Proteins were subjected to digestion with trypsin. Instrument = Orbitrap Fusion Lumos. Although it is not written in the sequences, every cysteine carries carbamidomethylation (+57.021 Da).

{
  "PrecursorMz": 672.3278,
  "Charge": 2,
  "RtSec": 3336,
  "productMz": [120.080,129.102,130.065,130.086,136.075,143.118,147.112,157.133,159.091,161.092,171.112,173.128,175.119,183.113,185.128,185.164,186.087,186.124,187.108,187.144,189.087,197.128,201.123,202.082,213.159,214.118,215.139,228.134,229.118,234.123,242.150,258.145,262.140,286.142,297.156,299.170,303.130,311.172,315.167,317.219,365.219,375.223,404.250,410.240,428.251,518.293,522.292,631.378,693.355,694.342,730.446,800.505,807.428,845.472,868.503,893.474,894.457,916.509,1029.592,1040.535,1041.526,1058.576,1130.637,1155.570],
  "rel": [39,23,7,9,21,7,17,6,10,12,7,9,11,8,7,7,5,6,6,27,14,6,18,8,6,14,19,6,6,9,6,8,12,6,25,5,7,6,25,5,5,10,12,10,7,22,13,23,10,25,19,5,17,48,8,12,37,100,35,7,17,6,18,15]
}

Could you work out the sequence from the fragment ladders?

A neutral mass of 1342.641 Da follows from the precursor at m/z 672.3278 with charge 2+.

y series from the C-terminal end, starting value H2O + H+ (19.018):
y1 147.112: +128.094 = K
y2 262.140: +115.028 = D
y3 375.223: +113.083 = L/I
y4 522.292: +147.069 = F
y6 694.342: +172.050 = a mass that would fit D + G
y7 807.428: +113.086 = L/I
y8 894.457: +87.029 = S
y9 1041.526: +147.069 = F
y10 1155.570: +114.044 = N
Subtracting the last y ion from MH+: 188.08 = a mass that would fit G + M, or S + T

b fragments, read from the N-terminus, starting with one proton (1.007):
b2 189.087: +188.080 = a mass that would fit G + M, or S + T
b3 303.130: +114.043 = N

These steps get as far as (188.080 Da)NFSL(172.050 Da)FLDK, leaving the gaps open. I and L are not distinguished.

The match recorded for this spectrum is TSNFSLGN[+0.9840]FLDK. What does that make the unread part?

Gap 188.080 -> TS (188.080)
Gap 172.050 -> GN[+0.9840] (172.048)
The peptide's calculated mass is 1342.640 Da.

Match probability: 0.98
Fragment matches: 147.11 is y1 | 262.14 is y2 | 375.22 is y3 | 522.29 is y4 | 694.34 is y6 | 807.43 is y7 | 894.46 is y8 | 1041.53 is y9 | 1155.57 is y10 | 189.09 is b2 | 303.13 is b3 | 129.10 is y1-H2O | 130.09 is y1-NH3 | 161.09 is a2 | 258.15 is internal-SLG | 286.14 is internal-LGN[+0.9840] | 120.08 is F immonium